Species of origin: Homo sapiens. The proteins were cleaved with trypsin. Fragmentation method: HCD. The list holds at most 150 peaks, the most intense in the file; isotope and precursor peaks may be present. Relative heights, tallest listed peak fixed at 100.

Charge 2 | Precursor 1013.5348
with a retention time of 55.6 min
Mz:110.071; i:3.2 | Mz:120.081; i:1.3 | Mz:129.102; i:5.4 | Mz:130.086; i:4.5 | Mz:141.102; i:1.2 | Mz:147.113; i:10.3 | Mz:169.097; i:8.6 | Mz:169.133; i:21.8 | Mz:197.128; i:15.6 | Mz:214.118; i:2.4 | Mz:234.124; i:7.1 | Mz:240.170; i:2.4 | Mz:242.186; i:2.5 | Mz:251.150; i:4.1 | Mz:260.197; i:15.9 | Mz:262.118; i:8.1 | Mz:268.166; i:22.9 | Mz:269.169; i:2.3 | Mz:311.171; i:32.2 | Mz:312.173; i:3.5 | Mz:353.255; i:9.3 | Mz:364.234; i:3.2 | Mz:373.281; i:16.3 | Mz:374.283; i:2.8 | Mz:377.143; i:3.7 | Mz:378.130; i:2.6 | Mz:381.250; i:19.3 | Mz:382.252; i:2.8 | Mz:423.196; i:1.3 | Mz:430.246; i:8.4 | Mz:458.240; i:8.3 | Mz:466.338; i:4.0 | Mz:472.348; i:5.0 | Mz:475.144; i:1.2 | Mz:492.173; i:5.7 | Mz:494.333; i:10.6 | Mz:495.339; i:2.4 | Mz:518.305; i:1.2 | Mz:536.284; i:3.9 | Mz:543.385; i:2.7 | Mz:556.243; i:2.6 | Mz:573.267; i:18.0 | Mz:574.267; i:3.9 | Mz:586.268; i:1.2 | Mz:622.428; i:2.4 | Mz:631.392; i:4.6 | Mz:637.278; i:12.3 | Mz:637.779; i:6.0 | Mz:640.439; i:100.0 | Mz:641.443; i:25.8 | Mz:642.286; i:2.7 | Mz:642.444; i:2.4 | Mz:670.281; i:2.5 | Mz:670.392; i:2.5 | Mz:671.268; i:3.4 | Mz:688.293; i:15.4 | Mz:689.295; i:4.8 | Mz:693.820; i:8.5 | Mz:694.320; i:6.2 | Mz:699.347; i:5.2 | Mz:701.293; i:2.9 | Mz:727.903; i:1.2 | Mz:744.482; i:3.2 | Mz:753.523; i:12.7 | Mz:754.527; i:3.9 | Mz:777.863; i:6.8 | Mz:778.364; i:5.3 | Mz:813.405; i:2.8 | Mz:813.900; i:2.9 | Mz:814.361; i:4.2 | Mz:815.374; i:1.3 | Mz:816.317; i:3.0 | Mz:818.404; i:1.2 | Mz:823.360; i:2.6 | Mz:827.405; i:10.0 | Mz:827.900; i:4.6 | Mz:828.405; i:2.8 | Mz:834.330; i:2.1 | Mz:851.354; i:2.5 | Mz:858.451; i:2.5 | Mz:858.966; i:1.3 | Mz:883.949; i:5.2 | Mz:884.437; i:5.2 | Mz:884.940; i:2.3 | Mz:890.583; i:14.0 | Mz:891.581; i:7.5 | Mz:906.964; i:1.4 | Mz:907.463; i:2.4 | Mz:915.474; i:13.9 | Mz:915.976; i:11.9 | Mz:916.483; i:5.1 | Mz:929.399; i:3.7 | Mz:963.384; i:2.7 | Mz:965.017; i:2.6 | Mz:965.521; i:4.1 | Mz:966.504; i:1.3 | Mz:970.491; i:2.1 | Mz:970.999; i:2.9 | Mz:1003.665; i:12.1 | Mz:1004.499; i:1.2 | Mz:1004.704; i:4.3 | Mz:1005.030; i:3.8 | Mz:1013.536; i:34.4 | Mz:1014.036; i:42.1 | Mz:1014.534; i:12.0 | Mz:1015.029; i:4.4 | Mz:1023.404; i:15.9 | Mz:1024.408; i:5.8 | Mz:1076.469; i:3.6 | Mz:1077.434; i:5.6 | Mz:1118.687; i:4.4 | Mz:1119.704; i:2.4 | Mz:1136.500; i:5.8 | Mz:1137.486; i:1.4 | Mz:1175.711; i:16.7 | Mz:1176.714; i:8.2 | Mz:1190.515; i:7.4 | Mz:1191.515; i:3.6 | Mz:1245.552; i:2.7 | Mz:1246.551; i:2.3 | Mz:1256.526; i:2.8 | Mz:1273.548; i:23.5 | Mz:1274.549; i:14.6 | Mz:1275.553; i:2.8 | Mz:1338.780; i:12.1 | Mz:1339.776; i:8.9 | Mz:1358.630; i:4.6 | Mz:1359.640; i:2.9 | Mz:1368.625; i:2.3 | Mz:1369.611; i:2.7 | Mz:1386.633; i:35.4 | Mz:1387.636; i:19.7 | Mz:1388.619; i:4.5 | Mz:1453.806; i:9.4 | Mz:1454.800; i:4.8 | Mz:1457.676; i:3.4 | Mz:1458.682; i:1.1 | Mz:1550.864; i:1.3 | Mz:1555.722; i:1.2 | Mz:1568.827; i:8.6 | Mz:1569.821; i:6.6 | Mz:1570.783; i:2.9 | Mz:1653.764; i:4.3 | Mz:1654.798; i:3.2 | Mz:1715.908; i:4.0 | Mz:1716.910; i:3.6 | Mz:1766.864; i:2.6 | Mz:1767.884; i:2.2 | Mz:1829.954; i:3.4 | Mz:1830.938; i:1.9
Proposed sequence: PVNFDDYGDIHIPAVILK
Reliability: 99%
Modifications: none
Error: -1.0 ppm
Matched intensity: 86%
Bond coverage: 17 of 17
Protein match: Rho GTPase-activating protein 8 (ARHGAP8, P85298)
Residues: 283-300
Precursor neutral mass: 2025.055 Da
Labelled peaks: 147.11 is y1; 260.20 is y2; 373.28 is y3; 472.35 is y4; 543.39 is y5; 640.44 is y6; 753.52 is y7; 890.58 is y8; 1003.67 is y9; 1118.69 is y10; 1175.71 is y11; 1338.78 is y12; 1453.81 is y13; 1568.83 is y14; 1715.91 is y15; 858.45 is y15^2; 1829.95 is y16; 915.47 is y16^2; 965.02 is y17^2; 197.13 is b2; 311.17 is b3; 458.24 is b4; 573.27 is b5; 688.29 is b6; 851.35 is b7; 1023.40 is b9; 1273.55 is b11; 637.28 is b11^2; 1386.63 is b12; 693.82 is b12^2; 777.86 is b14^2; 827.41 is b15^2; 1766.86 is b16; 129.10 is y1-H2O; 130.09 is y1-NH3; 242.19 is y2-H2O; 906.96 is y16-NH3^2; 556.24 is b5-NH3; 670.28 is b6-H2O; 671.27 is b6-NH3; 834.33 is b7-NH3; 1256.53 is b11-NH3; 1368.63 is b12-H2O; 1369.61 is b12-NH3; 169.13 is a2; 430.25 is a4; 823.36 is a7; 1245.55 is a11; 1358.63 is a12; 1005.03 is precursor-NH3^2; 1013.54 is precursor^2; 141.10 is int PA-CO; 169.10 is int PA; 214.12 is int VN; 234.12 is int NF-CO; 251.15 is int IH; 262.12 is int NF; 268.17 is int PAV; 364.23 is int IHI; 377.14 is int NFD; 378.13 is int FDD; 381.25 is int IPAV; 423.20 is int GDIH; 492.17 is int NFDD; 494.33 is int PAVIL; 110.07 is Imm-H; 120.08 is Imm-F; 269.17 is int PAV iso1; 312.17 is b3 iso1; 374.28 is y3 iso1; 382.25 is int IPAV iso1; 495.34 is int PAVIL iso1; 574.27 is b5 iso1; 637.78 is b11^2 iso1; 641.44 is y6 iso1; 642.44 is y6 iso2; 689.30 is b6 iso1; 694.32 is b12^2 iso1; 754.53 is y7 iso1; 778.36 is b14^2 iso1; 827.90 is b15^2 iso1; 828.41 is b15^2 iso2; 891.58 is y8 iso1; 907.46 is y16-NH3^2 iso1; 915.98 is y16^2 iso1; 916.48 is y16^2 iso2; 965.52 is y17^2 iso1; 1014.04 is precursor^2 iso1; 1014.53 is precursor^2 iso2; 1015.03 is precursor^2 iso3; 1024.41 is b9 iso1; 1176.71 is y11 iso1; 1246.55 is a11 iso1; 1274.55 is b11 iso1; 1275.55 is b11 iso2; 1339.78 is y12 iso1; 1359.64 is a12 iso1; 1387.64 is b12 iso1; 1454.80 is y13 iso1; 1569.82 is y14 iso1; 1716.91 is y15 iso1